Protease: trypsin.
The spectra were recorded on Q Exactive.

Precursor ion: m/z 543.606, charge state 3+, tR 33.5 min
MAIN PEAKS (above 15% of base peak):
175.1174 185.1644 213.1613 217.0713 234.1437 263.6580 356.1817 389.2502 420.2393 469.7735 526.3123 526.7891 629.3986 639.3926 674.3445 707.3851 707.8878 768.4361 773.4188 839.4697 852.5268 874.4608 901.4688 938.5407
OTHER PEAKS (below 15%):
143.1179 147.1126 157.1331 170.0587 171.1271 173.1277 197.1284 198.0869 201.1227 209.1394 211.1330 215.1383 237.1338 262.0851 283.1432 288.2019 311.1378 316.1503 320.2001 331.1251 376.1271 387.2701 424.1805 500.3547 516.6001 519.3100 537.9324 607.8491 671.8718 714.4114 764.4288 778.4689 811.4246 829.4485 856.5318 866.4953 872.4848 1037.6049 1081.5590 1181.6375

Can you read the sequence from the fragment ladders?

The uncharged mass of the precursor at m/z 543.606 (3+) is 1627.796 Da.

The y series is read from the C-terminus and starts from water plus a proton (19.018):
y1 175.1174: +156.0996 = R
y2 288.2019: +113.0845 = L/I
y3 389.2502: +101.0483 = T
y4 526.3123: +137.0621 = H
y5 639.3926: +113.0803 = L/I
y6 768.4361: +129.0435 = E
y7 839.4697: +71.0336 = A
y8 938.5407: +99.0710 = V
y9 1037.6049: +99.0642 = V
Last y ion to MH+: 591.20 = a gap that this step does not resolve

b ladder (N-terminus first), start = proton (1.007):
b2 262.0851: +261.0778 = a gap that could be M(+15.99) + N
b3 376.1271: +114.0420 = N

The complement of y 1037.6049 lies 216.08 from b 376.1271: a gap that could be C + L/I, or D + T, or E + S

Reading, N- to C-terminus: <gap 261.0778>N<gap 216.08>VVAELHTLR (unresolved stretches are given as masses). Leu and Ile weigh the same, so both are written L.

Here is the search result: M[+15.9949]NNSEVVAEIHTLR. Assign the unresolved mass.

The gap of 261.0778 is M[+15.9949]N, calculated 261.078.
The gap of 216.08 is SE, calculated 216.075.
Peptide mass: 1627.799 Da (calculated).

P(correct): 99%
Peak annotations: 175.1174 y1 | 288.2019 y2 | 389.2502 y3 | 526.3123 y4 | 263.6580 y4++ | 639.3926 y5 | 320.2001 y5++ | 768.4361 y6 | 839.4697 y7 | 420.2393 y7++ | 938.5407 y8 | 469.7735 y8++ | 1037.6049 y9 | 519.3100 y9++ | 262.0851 b2 | 376.1271 b3 | 198.0869 b2-CH4SO | 537.9324 precursor-NH3+++ | 316.1503 internal-SEV | 331.1251 internal-NSE